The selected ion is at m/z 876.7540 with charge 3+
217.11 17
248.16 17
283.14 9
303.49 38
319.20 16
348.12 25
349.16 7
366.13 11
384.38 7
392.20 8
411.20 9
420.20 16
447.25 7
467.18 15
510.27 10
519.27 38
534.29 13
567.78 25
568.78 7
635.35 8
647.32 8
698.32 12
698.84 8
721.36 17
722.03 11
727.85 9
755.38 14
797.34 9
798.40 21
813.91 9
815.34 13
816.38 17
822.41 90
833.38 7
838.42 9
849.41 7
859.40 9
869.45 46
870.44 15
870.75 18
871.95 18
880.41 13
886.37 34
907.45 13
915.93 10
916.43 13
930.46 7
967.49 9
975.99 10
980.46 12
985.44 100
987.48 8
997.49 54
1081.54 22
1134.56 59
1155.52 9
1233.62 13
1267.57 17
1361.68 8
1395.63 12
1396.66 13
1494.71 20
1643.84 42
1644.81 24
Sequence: DSYTPNHAVPGQQVHQAYTSQATK
Confidence: confident, 99%
Modified residues: none
Molecular formula: C113H170N34O39
Matched intensity: 80%
Backbone bonds with an ion: 17 of 23
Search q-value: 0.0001
Residues whose order the peaks leave open: D1-Y3, P5-N6, P10-Q12, T23-K24
Fragment matches: y2+ = 248.16, int. PGQ = 283.14, y3+ = 319.20, b3-H2O+ = 348.12, int. PNH = 349.16, b3+ = 366.13, int. PGQQ = 411.20, int. PNHA = 420.20, y4+ = 447.25, b4+ = 467.18, int. PGQQV = 510.27, int. PNHAV = 519.27, y5+ = 534.29, y10++ = 567.78, y6+ = 635.35, int. PGQQVH = 647.32, b13++ = 698.32, y7+ = 798.40, y15-NH3++ = 813.91, b7+ = 815.34, b15++ = 816.38, y15++ = 822.41, y8+ = 869.45, precursor-H2O+++ = 870.75, y16++ = 871.95, b16++ = 880.41, b8+ = 886.37, y17++ = 907.45, b17++ = 915.93, b17++ 13C = 916.43, y18-NH3++ = 967.49, y18++ = 975.99, y9-NH3+ = 980.46, b9+ = 985.44, y9+ = 997.49, y20++ = 1081.54, y10+ = 1134.56, b21++ = 1155.52, y11+ = 1233.62, b12+ = 1267.57, y12+ = 1361.68, b13+ = 1395.63, b14+ = 1494.71, y15+ = 1643.84

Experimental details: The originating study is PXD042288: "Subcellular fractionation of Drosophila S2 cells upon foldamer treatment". The sample was obtained from Drosophila melanogaster. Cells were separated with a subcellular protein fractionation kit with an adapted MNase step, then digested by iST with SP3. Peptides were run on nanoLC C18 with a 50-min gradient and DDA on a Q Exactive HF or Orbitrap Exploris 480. Experimental condition: material: cultured cells; medium: Schneider's Drosophila medium; time: 48 h. The digestion used trypsin. Peptides were fragmented with HCD and the spectra were recorded on Q Exactive HF.